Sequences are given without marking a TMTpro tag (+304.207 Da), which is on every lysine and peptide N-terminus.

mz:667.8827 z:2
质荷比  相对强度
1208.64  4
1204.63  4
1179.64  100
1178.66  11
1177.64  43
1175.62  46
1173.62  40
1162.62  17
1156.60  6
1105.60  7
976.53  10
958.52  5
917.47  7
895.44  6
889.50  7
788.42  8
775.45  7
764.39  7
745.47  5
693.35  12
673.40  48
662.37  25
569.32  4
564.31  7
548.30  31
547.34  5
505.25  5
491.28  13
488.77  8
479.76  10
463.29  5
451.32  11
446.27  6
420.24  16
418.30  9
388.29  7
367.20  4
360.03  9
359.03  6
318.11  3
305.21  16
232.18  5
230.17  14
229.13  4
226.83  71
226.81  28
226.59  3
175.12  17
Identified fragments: y1 at 175.12, y4 at 446.27, y6 at 673.40, y7 at 788.42, y8 at 917.47, b1 at 418.30, b2 at 547.34, b3 at 662.37, b4 at 775.45, b5 at 889.50, b6 at 976.53, y2-NH3 at 229.13, b6-H2O at 958.52, tag ion at 305.21
Peptide: LEDLNSLAR
Estimated confidence: 99%
PTMs: only the fixed ones
Formula: C51[13C]7H100N14[15N]2O19
Error: -1.3 ppm
Observed mass: 1333.751 Da
Order not shown by the fragments: L7-A8

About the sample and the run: The protease used was trypsin. MS used: Orbitrap Fusion Lumos.